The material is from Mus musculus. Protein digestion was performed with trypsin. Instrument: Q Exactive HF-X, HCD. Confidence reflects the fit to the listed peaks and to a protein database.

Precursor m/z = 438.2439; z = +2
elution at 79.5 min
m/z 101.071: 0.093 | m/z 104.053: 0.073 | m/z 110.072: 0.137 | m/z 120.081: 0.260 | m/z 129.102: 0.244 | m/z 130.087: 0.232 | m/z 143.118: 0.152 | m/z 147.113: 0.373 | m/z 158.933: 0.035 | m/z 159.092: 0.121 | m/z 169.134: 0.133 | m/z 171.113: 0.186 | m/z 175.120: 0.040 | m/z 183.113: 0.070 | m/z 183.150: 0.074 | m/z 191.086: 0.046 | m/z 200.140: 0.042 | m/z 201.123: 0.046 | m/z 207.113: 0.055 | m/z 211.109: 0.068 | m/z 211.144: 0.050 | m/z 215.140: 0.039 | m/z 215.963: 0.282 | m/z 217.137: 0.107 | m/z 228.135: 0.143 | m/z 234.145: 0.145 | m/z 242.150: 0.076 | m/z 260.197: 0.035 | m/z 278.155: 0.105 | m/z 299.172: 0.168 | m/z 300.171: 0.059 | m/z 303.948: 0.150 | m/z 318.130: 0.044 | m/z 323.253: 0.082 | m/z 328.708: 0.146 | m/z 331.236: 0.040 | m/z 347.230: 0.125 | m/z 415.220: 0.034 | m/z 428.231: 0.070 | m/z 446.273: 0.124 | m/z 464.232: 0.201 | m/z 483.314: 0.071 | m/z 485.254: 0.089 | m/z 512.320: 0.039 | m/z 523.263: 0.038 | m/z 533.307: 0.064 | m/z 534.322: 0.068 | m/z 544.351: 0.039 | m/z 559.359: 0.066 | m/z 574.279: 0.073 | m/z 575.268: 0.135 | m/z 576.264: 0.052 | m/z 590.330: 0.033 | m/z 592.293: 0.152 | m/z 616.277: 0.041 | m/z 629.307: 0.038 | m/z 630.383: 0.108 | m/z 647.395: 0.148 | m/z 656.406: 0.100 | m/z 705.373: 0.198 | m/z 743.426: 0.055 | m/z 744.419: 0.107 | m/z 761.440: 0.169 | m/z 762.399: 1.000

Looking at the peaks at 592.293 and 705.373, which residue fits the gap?
With a residue mass of 113.084, leucine or isoleucine (L/I) matches the gap of 113.080.

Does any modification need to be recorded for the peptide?
No.

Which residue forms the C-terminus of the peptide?
Lysine (K)

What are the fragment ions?
y1 +K 147.113, y2 +M 278.155, y3 +W 464.232, y4 +Q 592.293, y5 +L 705.373, y6 +G 762.399, b2 +LG 171.113, y1-18 129.102, y1-17 130.087, y4-18 574.279, y4-17 575.268, a2 143.118, int(GLQ) 299.172, int(LQW) 428.231, int(GLQW) 485.254, immonium Q 101.071, immonium M 104.053, immonium W 159.092

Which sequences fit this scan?
LGLQWMK
Certainty: secure

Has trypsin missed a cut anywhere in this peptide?
No site was missed.

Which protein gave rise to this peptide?
Probable proline--tRNA ligase, mitochondrial (Pars2, Q8CFI5), residues 237 to 243.